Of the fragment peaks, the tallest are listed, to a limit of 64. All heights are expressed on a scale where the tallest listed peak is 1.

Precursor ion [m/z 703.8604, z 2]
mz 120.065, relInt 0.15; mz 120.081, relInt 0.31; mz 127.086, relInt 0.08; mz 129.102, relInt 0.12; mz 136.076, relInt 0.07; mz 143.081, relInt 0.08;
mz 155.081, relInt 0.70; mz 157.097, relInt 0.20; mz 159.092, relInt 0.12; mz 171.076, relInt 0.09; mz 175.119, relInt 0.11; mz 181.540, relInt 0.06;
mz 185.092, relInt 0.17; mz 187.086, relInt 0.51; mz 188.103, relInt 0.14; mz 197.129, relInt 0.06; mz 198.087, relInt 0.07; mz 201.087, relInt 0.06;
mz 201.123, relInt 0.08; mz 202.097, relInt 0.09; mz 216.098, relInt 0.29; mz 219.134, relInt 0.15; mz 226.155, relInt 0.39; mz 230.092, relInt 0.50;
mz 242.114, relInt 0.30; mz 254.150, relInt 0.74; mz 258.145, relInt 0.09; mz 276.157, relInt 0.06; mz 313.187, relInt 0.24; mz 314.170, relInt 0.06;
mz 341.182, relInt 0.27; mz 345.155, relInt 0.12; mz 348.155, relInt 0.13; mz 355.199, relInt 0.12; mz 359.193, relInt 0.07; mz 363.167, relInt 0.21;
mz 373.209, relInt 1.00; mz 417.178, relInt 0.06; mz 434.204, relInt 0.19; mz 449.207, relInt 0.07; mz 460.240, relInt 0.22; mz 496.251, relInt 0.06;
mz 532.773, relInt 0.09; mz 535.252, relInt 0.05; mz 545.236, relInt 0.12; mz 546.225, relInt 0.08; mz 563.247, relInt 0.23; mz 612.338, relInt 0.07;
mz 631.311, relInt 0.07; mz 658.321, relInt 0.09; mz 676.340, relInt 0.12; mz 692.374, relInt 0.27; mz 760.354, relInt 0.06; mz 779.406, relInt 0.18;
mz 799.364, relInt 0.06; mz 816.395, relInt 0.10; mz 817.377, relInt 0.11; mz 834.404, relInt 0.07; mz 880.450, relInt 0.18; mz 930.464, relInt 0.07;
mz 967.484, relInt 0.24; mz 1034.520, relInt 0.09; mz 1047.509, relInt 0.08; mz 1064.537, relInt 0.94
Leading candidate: NTFAEITGLSPGVT [0.99]
Precursor error: -1.9 ppm
Matched intensity: 50%
Stretches of unproven order: N1-T2, I6-G8
What each peak is: y1 120.065, immonium F 120.081, a2 188.103, b2-H2O 198.087, y2-H2O 201.123, b2 216.098, y2 219.134, internal SPG 242.114, internal PGV 254.150, y3-H2O 258.145, y3 276.157, internal AEI 314.170, internal SPGV 341.182, b3-H2O 345.155, internal FAE 348.155, y4-H2O 355.199, internal TGLS 359.193, b3 363.167, y4 373.209, b4-NH3 417.178, b4 434.204, internal TFAE 449.207, y5 460.240, a5 535.252, b5-H2O 545.236, b5-NH3 546.225, b5 563.247, y7-H2O 612.338, b6-H2O 658.321, b7-NH3 760.354, b8-H2O 816.395, b8-NH3 817.377, b8 834.404, b9-NH3 930.464, b10 1034.520

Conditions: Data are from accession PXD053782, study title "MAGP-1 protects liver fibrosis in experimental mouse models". Species: Mus musculus. The study asks how loss of the microfibril protein MFAP-2 affects the extracellular matrix in fibrotic mouse liver. Livers from Mfap2 knockout mice and wild-type littermates, both given carbon tetrachloride (CCl4) for 8 weeks, were decellularized, and the insoluble matrisome of the scaffolds was compared by label-free proteomics. Liver decellularized with NaCl then SDS and acetone wash; reduced, alkylated, PNGase F deglycosylated, digested with Lys-C and trypsin, C18 desalted; nanoLC on C18 column, Orbitrap Eclipse with FAIMS, label-free DDA with HCD. Sample conditions: material: liver extracellular matrix scaffold; genotype: wild type (Mfap2+/+ littermate); treatment: carbon tetrachloride (CCl4) injection; time: 8 weeks of CCl4; extract: decellularized insoluble matrix, in-solution digest. Digestion was done with trypsin. Note that fragmentation was by HCD.